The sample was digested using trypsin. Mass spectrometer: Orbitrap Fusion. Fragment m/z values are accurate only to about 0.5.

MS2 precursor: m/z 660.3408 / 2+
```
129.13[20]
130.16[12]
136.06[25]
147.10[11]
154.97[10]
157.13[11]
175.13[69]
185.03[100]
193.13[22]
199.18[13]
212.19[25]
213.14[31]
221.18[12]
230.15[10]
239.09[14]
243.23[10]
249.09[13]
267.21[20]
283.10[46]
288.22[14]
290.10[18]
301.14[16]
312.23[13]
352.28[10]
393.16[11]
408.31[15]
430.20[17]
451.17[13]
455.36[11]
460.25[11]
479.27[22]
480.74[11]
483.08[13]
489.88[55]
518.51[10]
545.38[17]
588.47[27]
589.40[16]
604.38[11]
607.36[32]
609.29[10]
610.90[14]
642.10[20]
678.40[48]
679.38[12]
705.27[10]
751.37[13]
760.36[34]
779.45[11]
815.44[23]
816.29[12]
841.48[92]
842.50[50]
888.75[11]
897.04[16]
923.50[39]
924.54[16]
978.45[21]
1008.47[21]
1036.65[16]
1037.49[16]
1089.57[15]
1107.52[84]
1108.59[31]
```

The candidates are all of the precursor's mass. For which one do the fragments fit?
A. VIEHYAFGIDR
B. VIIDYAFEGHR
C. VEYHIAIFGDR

A (VIEHYAFGIDR). Matching b and y ions: 13 for A, 7 for B and 6 for C.

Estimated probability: 0.99
Fragment annotation: imm(Y) = 136.06; y1-H2O = 157.13; y1 = 175.13; a2 = 185.03; b2 = 213.14; y2 = 290.10; a4 = 451.17; y4 = 460.25; b4 = 479.27; y8²⁺ = 489.88; y5 = 607.36; y10²⁺ = 610.90; y6 = 678.40; y6 isotope = 679.38; y7 = 841.48; y7 isotope = 842.50; y8 = 978.45; y9 = 1107.52; y9 isotope = 1108.59